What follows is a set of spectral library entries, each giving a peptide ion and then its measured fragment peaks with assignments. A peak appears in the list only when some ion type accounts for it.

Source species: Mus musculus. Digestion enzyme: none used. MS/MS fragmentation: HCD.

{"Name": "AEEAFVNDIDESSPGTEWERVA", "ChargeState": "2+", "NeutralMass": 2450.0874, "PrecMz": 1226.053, "Mz": [2050.94, 1903.87, 1804.80, 1787.78, 1690.76, 1575.73, 1462.65, 1347.62, 1218.58, 1131.54, 1044.51, 989.46, 947.46, 876.37, 789.39, 660.35, 647.30, 619.31, 548.24, 520.24, 477.20, 476.21, 474.27, 447.22, 401.17, 348.16, 345.22, 343.16, 330.13, 312.12, 259.09, 219.11, 201.09, 173.09, 120.08], "relInt": [5, 19, 43, 5, 15, 15, 44, 19, 27, 28, 100, 6, 7, 11, 11, 25, 22, 8, 32, 16, 6, 7, 13, 6, 32, 12, 16, 5, 32, 6, 6, 7, 43, 11, 22], "assignment": ["y(18)", "y(17)", "y(16)", "y(16)-NH3", "y(15)", "y(14)", "y(13)", "y(12)", "y(11)", "y(10)", "y(9)", "b(9)", "y(8)", "b(8)", "y(6)", "y(5)", "b(6)", "a(6)", "b(5)", "a(5)", "int(EEAF)", "int(FVND)", "y(4)", "int(EAFV)", "b(4)", "int(EAF)", "y(3)", "int(NDI)", "b(3)", "b(3)-H2O", "int(EE)", "int(AF)", "b(2)", "a(2)", "Imm-F"]}
Confidence in the match: 99%

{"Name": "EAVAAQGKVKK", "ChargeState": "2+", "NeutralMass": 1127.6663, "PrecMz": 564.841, "Mz": [928.59, 829.53, 758.49, 687.45, 670.42, 559.39, 555.84, 500.32, 464.80, 415.27, 353.18, 300.16, 282.15, 275.21, 201.09, 183.08, 173.09, 147.11, 130.09, 129.10], "relInt": [18, 72, 51, 21, 12, 26, 78, 15, 41, 31, 29, 33, 42, 20, 100, 23, 37, 95, 36, 77], "assignment": ["y(9)", "y(8)", "y(7)", "y(6)", "y(6)-NH3", "y(5)", "precursor-H2O 2+", "y(10) 2+", "y(9) 2+", "y(8) 2+", "b(4)-H2O", "b(3)", "b(3)-H2O", "y(2)", "b(2)", "b(2)-H2O", "a(2)", "y(1)", "y(1)-NH3", "y(1)-H2O"]}
Confidence in the match: 99%

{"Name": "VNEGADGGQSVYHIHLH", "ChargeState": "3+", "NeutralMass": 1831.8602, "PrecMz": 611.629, "Mz": [819.43, 810.38, 801.38, 745.86, 681.83, 656.36, 624.32, 406.22, 269.16, 244.09, 214.12, 197.09, 156.08, 136.08, 110.07, 102.06], "relInt": [32, 22, 17, 44, 27, 17, 27, 23, 24, 40, 73, 26, 100, 25, 54, 16], "assignment": ["y(6)", "y(15) 2+", "y(15)-H2O 2+", "y(14) 2+", "y(12) 2+", "y(5)", "y(11) 2+", "y(3)", "y(2)", "int(GAD)", "b(2)", "b(2)-NH3", "y(1)", "Imm-Y", "Imm-H", "Imm-E"]}
Confidence in the match: 99%